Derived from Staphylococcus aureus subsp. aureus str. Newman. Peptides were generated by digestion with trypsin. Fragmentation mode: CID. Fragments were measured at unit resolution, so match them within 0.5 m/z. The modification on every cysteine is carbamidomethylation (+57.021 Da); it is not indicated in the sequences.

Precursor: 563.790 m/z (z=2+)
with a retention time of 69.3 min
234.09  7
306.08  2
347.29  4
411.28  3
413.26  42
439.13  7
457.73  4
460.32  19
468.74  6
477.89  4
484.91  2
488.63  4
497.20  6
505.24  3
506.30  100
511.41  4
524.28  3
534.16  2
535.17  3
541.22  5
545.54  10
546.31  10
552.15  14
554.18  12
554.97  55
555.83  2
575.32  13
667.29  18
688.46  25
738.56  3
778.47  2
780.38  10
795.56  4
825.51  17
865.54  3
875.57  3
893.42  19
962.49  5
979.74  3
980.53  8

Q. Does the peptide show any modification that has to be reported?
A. No reportable modification.

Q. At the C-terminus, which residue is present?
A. Lysine, symbol K.

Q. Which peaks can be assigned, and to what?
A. y2 = 234.09, y3 = 347.29, y4 = 460.32, y5 = 575.32, y6 = 688.46, y7 = 825.51, y7^2 = 413.26, y8^2 = 477.89, y9^2 = 506.30, b4 = 439.13, b5 = 552.15, b6 = 667.29, b7 = 780.38, b8 = 893.42, b9 = 980.53, b5-H2O = 534.16, b8-H2O = 875.57, b9-H2O = 962.49, a4 = 411.28, a5 = 524.28, a8 = 865.54, p-H2O^2 = 554.97

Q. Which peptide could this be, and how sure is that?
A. DGEHLDLLSK (0.99)

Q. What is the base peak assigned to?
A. For m/z 506.30, the assignment is y9^2: the last 9 residues (GEHLDLLSK), charge 2+.